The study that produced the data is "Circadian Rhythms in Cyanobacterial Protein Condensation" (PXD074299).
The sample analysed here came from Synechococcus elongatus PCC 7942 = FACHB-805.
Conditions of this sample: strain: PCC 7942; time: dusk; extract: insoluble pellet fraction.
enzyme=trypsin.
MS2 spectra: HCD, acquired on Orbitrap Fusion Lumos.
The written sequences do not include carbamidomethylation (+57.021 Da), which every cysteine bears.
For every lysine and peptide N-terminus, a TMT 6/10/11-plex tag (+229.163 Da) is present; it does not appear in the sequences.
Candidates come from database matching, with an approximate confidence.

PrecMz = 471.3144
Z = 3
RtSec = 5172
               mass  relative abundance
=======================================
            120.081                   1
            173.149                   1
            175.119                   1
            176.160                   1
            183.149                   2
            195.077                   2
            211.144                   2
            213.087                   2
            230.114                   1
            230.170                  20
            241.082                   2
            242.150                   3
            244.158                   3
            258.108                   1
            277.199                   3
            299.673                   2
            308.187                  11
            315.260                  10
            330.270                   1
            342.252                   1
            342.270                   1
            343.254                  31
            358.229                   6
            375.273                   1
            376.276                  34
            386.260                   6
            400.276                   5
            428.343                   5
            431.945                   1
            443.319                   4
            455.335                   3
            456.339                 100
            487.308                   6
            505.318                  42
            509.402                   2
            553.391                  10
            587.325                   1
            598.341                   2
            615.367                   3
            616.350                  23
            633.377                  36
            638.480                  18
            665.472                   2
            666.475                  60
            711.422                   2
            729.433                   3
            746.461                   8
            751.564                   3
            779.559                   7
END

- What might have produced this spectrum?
  LLPLLQEK
Assignment confidence: high

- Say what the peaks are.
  {"y1": 376.28, "y2": 505.32, "y3": 633.38, "y4": 746.46, "b1": 343.25, "b2": 456.34, "b3": 553.39, "b4": 666.48, "b5": 779.56, "y2-H2O": 487.31, "y2-H2O^2": 244.16, "y3-H2O": 615.37, "y3-NH3": 616.35, "y3-H2O^2": 308.19, "y4-NH3": 729.43, "a1": 315.26, "a2": 428.34, "a4": 638.48, "a5": 751.56, "LP-CO internal": 183.15, "LP internal": 211.14, "QE-CO internal": 230.11, "LQ internal": 242.15, "QE internal": 258.11, "cleaved tag": 230.17}

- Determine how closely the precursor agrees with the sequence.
  The expected m/z is 471.3145, making the error -0.1 ppm.

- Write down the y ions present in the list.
  y1, y2, y3 and y4.

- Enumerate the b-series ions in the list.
  b1, b2, b3, b4 and b5.